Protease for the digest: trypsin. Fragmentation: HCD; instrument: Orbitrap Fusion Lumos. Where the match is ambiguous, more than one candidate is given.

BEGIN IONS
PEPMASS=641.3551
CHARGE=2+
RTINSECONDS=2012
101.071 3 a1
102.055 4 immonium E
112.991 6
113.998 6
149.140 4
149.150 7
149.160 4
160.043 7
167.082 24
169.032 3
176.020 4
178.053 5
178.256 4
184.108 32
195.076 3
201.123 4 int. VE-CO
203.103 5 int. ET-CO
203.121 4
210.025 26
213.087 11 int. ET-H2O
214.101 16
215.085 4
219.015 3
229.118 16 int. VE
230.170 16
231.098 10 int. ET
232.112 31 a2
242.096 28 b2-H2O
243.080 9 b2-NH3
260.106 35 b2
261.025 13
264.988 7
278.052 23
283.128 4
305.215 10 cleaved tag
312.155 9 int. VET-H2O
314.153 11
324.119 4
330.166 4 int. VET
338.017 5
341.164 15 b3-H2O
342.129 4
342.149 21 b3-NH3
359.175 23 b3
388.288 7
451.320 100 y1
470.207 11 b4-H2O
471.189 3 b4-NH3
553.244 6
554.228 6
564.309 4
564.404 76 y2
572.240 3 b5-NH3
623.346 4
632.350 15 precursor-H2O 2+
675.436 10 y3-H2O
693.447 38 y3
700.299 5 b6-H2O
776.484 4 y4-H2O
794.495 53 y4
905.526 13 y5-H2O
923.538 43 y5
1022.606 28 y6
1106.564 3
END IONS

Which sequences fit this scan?
QMVETELK[+304.2071]
Confidence: 99%

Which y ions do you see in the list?
y1, y2, y3, y4, y5 and y6.

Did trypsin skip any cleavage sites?
No, none.

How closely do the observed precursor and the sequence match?
Calculated m/z: 641.3558; error: -1.1 ppm.

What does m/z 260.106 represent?
The peak at m/z 260.106 is b2: the first 2 residues (QM), charge 1+.